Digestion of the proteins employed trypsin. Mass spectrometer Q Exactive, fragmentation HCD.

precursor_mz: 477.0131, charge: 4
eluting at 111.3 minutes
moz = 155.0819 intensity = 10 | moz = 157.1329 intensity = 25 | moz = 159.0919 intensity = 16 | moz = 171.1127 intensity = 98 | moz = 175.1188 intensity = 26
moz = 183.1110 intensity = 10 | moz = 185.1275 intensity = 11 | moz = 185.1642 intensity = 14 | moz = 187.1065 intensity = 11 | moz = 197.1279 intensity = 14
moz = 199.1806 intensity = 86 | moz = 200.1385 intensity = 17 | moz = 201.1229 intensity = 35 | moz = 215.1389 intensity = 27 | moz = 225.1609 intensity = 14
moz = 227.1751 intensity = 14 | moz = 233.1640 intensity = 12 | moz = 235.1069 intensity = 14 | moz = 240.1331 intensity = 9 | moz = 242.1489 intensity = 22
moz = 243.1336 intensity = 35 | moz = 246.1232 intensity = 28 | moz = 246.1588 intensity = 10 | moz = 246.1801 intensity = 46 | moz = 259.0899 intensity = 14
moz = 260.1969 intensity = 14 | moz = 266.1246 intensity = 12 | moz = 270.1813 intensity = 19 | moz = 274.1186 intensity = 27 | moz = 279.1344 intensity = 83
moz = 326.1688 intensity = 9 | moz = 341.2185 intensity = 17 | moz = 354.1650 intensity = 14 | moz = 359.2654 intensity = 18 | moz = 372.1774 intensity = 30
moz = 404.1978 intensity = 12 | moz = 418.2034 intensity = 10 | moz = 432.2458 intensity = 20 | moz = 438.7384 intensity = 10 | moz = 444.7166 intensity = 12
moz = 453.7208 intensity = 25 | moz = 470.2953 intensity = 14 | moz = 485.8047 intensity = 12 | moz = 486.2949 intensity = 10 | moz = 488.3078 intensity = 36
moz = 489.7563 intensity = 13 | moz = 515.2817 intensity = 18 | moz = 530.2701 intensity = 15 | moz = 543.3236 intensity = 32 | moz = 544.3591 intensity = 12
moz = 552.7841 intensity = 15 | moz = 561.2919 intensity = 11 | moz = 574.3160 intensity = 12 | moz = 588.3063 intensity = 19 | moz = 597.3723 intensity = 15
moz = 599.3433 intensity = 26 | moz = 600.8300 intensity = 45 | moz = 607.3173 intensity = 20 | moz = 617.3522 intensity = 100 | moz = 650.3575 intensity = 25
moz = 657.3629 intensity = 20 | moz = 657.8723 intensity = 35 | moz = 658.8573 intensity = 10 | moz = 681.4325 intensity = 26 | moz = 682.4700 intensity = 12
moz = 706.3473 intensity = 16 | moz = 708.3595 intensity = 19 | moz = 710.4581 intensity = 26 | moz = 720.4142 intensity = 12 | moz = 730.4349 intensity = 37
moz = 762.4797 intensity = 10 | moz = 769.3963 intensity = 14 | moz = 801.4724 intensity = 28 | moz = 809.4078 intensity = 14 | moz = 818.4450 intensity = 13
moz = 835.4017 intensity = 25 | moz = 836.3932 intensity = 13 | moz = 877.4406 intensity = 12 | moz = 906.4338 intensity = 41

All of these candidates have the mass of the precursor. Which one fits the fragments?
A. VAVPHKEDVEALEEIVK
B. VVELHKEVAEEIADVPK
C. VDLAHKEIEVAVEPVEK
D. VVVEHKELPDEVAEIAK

The answer is A.

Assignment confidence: 99%
Annotated peaks: 171.1127 is b2; 246.1801 is y2; 270.1813 is b3; 354.1650 is int(LEE-H2O); 359.2654 is y3; 372.1774 is int(LEE); 470.2953 is y4-H2O; 488.3078 is y4; 552.7841 is b10++; 588.3063 is b11++; 599.3433 is y5-H2O; 617.3522 is y5; 706.3473 is int(PHKEDV); 730.4349 is y6; 801.4724 is y7